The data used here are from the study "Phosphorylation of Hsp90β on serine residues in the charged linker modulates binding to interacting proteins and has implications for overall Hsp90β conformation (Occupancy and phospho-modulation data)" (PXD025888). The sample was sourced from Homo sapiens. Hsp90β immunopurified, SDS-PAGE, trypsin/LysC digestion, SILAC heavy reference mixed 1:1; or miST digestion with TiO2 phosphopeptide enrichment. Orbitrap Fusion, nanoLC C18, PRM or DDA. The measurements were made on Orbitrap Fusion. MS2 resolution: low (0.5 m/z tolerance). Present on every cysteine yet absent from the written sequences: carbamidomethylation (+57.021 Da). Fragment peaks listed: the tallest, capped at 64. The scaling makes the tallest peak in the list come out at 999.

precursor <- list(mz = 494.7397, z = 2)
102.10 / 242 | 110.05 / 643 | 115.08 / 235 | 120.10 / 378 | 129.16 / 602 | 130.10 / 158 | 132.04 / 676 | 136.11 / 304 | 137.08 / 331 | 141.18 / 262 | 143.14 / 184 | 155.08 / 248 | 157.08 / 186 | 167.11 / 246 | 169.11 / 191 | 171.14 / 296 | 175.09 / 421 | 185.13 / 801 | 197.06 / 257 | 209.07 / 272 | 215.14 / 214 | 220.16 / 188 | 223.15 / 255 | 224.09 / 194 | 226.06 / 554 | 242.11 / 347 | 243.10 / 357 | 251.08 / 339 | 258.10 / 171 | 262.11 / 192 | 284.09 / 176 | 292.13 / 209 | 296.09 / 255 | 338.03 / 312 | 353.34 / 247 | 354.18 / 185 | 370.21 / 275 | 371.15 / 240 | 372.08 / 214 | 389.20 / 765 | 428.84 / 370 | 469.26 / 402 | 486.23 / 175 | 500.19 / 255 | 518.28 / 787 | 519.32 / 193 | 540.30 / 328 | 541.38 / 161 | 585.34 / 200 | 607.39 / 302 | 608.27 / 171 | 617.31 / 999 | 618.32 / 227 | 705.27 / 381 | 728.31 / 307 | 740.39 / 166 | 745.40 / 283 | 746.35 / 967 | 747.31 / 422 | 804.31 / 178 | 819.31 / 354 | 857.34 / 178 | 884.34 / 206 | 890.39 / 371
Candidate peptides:
* NQEVEFGR[Label:13C(6)15N(4)]	very high, 99%
Molecular formula: C35[13C]6H63N9[15N]4O15 | Monoisotopic mass: 987.4649 Da | Mass error: -0.1 ppm | Explained intensity: 35% | Stretches of unproven order: N1-Q2
Fragment ions:
120.10: imm F
167.11: y1-H2O
185.13: y1
215.14: a2
226.06: b2-NH3
242.11: y2
243.10: b2
389.20: y3
500.19: y4-H2O
518.28: y4
519.32: y4 iso1
617.31: y5
618.32: y5 iso1
746.35: y6
804.31: b7
857.34: y7-NH3